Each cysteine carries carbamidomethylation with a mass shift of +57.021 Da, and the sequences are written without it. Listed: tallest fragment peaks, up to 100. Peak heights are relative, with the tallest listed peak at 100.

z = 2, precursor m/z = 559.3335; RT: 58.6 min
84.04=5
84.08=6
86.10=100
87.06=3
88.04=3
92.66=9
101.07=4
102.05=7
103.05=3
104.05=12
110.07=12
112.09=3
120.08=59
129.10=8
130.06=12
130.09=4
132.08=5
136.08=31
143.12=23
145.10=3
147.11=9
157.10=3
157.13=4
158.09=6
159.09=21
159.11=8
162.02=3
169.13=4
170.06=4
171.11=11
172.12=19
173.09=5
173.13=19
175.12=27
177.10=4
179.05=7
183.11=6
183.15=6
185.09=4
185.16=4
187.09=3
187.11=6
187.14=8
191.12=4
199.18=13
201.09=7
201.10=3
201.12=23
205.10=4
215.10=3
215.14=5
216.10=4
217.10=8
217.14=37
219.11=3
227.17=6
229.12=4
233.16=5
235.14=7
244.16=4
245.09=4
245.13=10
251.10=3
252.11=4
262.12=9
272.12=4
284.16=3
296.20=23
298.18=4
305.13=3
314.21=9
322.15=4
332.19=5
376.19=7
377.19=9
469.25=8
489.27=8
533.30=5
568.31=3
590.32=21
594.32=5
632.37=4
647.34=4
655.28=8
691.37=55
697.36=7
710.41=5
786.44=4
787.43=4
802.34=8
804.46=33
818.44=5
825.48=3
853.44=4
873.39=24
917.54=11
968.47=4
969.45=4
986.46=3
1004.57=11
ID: LSLLTTLSNR
How sure: almost certain
PTMs: none
Calculated monoisotopic mass: 1116.6503 Da
Mass error: +1.9 ppm
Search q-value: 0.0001
Source protein: Vitamin D-binding protein (GC, P02774)
Residues: 209-218
Measured neutral mass: 1116.652 Da
Stretches of unproven order: S8-N9
Fragment assignments: 175.12 y1, 376.19 y3, 489.27 y4, 590.32 y5, 691.37 y6, 804.46 y7, 917.54 y8, 1004.57 y9, 201.12 b2, 314.21 b3, 158.09 y1-NH3, 786.44 y7-H2O, 787.43 y7-NH3, 183.11 b2-H2O, 296.20 b3-H2O, 173.13 a2, 86.10 imm. L/I, 87.06 imm. N, 112.09 imm. R-NH3

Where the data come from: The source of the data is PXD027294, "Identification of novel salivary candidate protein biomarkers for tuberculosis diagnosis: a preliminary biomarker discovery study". Sample organism: Homo sapiens. Sample details: material: saliva. Digested with trypsin. Setup: Q Exactive, HCD.